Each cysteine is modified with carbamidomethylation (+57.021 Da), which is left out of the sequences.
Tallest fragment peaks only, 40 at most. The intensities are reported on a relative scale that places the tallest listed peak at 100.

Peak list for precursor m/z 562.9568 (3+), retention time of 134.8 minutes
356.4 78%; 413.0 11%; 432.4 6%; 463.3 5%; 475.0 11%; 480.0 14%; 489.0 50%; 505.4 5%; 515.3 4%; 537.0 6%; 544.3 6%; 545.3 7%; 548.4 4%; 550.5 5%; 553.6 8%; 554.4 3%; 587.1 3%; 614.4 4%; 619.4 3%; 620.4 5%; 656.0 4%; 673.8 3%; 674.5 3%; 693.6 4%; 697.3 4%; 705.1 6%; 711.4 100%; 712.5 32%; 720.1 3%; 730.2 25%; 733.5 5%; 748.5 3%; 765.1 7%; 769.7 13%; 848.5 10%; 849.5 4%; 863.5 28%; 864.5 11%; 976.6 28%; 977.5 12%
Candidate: DLDKPFFLPVEHVM
Confidence: secure, 99%
PTMs: none; Precursor error: -0.1 ppm; Share of listed intensity explained: 78%; Bonds covered: 7 of 13; Specificity: one end was not made by the enzyme
Peaks accounted for:
356.4 78% y6++; 413.0 11% y7++; 432.4 6% b7++; 463.3 5% none; 475.0 11% none; 480.0 14% b8-H2O++; 489.0 50% b8++; 505.4 5% none; 515.3 4% y4; 537.0 6% none; 544.3 6% none; 545.3 7% none; 548.4 4% none; 550.5 5% none; 553.6 8% none; 554.4 3% none; 587.1 3% b10++; 614.4 4% y5; 619.4 3% none; 620.4 5% none; 656.0 4% none; 673.8 3% none; 674.5 3% none; 693.6 4% none; 697.3 4% none; 705.1 6% none; 711.4 100% y6; 712.5 32% y6 M+1; 720.1 3% b12++; 730.2 25% y12++; 733.5 5% none; 748.5 3% none; 765.1 7% none; 769.7 13% b13++; 848.5 10% none; 849.5 4% none; 863.5 28% b7; 864.5 11% b7 M+1; 976.6 28% b8; 977.5 12% b8 M+1

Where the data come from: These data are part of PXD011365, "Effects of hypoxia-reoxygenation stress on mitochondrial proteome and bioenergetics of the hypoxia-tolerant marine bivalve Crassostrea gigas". The material is from Magallana gigas. Conditions of this sample: material: gill mitochondria; extract: phosphoprotein-enriched mitochondrial proteins. Proteolytic enzyme: trypsin. MS/MS fragmentation: CID. Fragment masses are of low resolution, good to about 0.5 m/z.